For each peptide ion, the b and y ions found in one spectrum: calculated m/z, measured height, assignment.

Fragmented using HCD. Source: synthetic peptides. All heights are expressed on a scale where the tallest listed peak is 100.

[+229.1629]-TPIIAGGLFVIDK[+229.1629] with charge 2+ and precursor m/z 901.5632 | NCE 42
• 331.218 (int. 84.0) b1
• 376.276 (int. 100.0) y1
• 428.271 (int. 4.0) b2
• 491.303 (int. 31.0) y2
• 541.355 (int. 45.0) b3
• 604.387 (int. 31.0) y3
• 654.439 (int. 26.0) b4
• 703.455 (int. 16.0) y4
• 725.476 (int. 12.0) b5
• 782.497 (int. 6.0) b6
• 839.519 (int. 17.0) b7
• 850.524 (int. 14.0) y5
• 952.603 (int. 11.0) b8
• 963.608 (int. 4.0) y6
• 1020.629 (int. 5.0) y7
• 1077.651 (int. 12.0) y8
• 1099.671 (int. 8.0) b9
• 1148.688 (int. 11.0) y9
• 1198.740 (int. 3.0) b10
• 1261.772 (int. 5.0) y10
• 1426.851 (int. 1.0) b12
• 1471.909 (int. 4.0) y12

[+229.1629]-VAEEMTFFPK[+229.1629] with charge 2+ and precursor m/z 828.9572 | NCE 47
• 329.239 (int. 100.0) b1
• 376.276 (int. 43.0) y1
• 400.276 (int. 59.0) b2
• 473.328 (int. 90.0) y2
• 529.318 (int. 77.0) b3
• 620.397 (int. 7.0) y3
• 658.361 (int. 96.0) b4
• 767.465 (int. 2.0) y4
• 789.401 (int. 34.0) b5
• 890.449 (int. 16.0) b6
• 1037.517 (int. 2.0) b7

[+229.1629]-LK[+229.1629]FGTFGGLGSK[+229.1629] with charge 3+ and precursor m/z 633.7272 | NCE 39
• 343.254 (int. 28.0) b1
• 350.760 (int. 28.0) b2++
• 376.276 (int. 32.0) y1
• 424.294 (int. 17.0) b3++
• 452.805 (int. 29.0) b4++
• 463.308 (int. 25.0) y2
• 503.328 (int. 58.0) b5++
• 520.329 (int. 100.0) y3
• 576.863 (int. 26.0) b6++
• 605.373 (int. 39.0) b7++
• 633.884 (int. 76.0) b8++
• 690.435 (int. 53.0) y5
• 700.512 (int. 8.0) b2
• 718.937 (int. 13.0) b10++
• 747.456 (int. 55.0) y6
• 762.453 (int. 8.0) b11++
• 778.964 (int. 17.0) y11++
• 894.525 (int. 20.0) y7
• 904.602 (int. 5.0) b4
• 995.572 (int. 9.0) y8
• 1005.650 (int. 6.0) b5
• 1052.594 (int. 12.0) y9
• 1152.718 (int. 2.0) b6
• 1199.662 (int. 8.0) y10
• 1209.740 (int. 2.0) b7
• 1266.761 (int. 3.0) b8